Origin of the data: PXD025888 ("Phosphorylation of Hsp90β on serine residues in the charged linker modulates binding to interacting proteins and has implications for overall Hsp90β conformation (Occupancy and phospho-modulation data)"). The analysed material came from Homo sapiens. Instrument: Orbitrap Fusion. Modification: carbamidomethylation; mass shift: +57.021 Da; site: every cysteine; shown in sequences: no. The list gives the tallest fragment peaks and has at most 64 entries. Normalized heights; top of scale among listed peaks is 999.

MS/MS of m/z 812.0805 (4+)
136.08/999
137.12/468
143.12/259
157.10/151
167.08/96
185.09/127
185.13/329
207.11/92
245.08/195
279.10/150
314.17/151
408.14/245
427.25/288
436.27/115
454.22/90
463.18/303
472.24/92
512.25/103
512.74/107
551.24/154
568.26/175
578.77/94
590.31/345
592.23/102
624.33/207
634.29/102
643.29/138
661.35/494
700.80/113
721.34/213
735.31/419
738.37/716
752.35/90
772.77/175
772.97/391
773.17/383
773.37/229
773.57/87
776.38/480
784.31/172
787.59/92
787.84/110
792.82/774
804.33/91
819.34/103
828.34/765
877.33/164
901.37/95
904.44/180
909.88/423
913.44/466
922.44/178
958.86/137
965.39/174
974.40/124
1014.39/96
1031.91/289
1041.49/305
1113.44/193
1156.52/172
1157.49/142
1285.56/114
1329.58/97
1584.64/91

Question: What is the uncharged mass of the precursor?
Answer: 3244.293 Da, from (m/z − 1.00728) × 4.

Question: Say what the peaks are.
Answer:
136.08: imm Y
792.82: y13-H3PO4++
828.34: y14-H3PO4++
738.37: b7
661.35: y5
776.38: y6
913.44: y7
909.88: y15-H3PO4++
735.31: y12-H3PO4++
590.31: y4
185.13: y1
1041.49: y8
463.18: int PSYD
1031.91: y17-H3PO4++
427.25: y3
143.12: a2
408.14: int YDE
721.34: b7-NH3
624.33: b6
245.08: int DE
1113.44: y18-H3PO4++
904.44: b9-H2O
1156.52: y9
877.33: y14++
157.10: int PS-CO
314.17: y2
279.10: int YD
643.29: y10++
958.86: y15++
185.09: int PS
974.40: y16-H3PO4++
436.27: b4
1285.56: y10
700.80: y11++
787.84: p-H3PO4++++ isotope
512.74: y8-NH3++
512.25: y8-H2O++
592.23: int PSYDE
634.29: y10-H2O++
1329.58: b12
167.08: int PS-H2O
578.77: y9++
787.59: p-H3PO4++++
1584.64: y13-H3PO4
454.22: int K[+8.0142]EGM

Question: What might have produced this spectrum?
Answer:
  GLK[+8.0142]EGMNPSYDEYADS[+79.9663]DEDQHDAYLER[+10.0083] - near certain